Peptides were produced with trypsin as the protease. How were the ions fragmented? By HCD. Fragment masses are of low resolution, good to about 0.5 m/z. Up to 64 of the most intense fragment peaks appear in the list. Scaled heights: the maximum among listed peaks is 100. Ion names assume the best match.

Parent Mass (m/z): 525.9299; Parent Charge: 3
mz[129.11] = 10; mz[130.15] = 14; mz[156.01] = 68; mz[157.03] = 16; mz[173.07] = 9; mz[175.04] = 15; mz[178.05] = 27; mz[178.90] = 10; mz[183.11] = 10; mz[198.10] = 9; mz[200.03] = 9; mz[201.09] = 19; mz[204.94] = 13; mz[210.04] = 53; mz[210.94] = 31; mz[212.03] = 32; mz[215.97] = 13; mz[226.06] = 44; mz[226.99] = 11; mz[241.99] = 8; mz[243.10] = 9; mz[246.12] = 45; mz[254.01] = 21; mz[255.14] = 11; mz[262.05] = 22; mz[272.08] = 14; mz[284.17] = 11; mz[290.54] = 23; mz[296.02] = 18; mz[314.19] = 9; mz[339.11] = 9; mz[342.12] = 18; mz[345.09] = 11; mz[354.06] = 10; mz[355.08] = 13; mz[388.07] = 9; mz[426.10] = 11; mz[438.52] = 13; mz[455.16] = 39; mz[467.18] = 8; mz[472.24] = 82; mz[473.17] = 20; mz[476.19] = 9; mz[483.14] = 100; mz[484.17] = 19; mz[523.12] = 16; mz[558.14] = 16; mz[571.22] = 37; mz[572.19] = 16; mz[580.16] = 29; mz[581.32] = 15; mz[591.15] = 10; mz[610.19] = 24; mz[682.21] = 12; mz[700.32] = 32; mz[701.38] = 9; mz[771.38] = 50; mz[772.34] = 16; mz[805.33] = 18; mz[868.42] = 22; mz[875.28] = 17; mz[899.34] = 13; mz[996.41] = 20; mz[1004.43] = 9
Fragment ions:
- 175.04: y1
- 198.10: a2
- 226.06: b2
- 246.12: y2
- 339.11: b7++
- 355.08: b3
- 426.10: b4
- 455.16: y4-NH3 or a5
- 472.24: y4
- 473.17: y4 isotope
- 483.14: b5
- 484.17: b5 isotope
- 571.22: y5
- 572.19: y5 isotope
- 580.16: b6
- 581.32: b6 isotope
- 700.32: y6
- 771.38: y7
- 772.34: y7 isotope
- 805.33: b8
- 899.34: y8
- 996.41: y9
Leading candidate: PQEAGPPQAEVPEAR [secure]
Modified residues: none | Calculated mass: 1574.7689 Da | Mass error: -0.6 ppm | Share of listed intensity explained: 48% | Bond coverage: 12 of 14 | Observed mass: 1574.768 Da